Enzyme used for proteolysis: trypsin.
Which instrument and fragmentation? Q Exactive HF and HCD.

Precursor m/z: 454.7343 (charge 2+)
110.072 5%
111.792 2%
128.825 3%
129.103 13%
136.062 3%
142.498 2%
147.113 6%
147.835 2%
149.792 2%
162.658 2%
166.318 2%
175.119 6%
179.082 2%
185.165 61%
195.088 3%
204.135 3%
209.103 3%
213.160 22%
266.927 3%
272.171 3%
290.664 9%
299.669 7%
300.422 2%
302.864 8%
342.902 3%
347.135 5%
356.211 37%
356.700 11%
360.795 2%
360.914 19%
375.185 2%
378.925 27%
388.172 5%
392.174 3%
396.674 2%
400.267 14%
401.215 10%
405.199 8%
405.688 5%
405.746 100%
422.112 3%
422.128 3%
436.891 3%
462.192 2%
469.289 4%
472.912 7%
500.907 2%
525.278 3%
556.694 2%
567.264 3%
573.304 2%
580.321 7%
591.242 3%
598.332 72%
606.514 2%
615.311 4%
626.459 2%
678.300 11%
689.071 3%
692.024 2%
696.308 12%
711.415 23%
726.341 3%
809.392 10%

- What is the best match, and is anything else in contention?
  VLES[Phospho]PRK
Estimated confidence: very strong

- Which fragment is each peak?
  y1-H2O 129.103 | y1 147.113 | a2 185.165 | b2 213.160 | y5-H3PO4^2 299.669 | y6-H3PO4^2 356.211 | y3 400.267 | y6^2 405.199 | prec-H3PO4^2 405.746 | y4-H3PO4 469.289 | y4 567.264 | y5-H3PO4 598.332 | y5-H2O 678.300 | y5 696.308 | y6-H3PO4 711.415 | y6 809.392

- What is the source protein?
  Triple functional domain protein (TRIO, O75962), residues 2414 to 2420.

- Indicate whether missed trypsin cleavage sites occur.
  1 altogether: after R6.

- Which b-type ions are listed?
  b2.

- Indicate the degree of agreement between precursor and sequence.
  With a calculated m/z of 454.7337, the error comes to +1.3 ppm.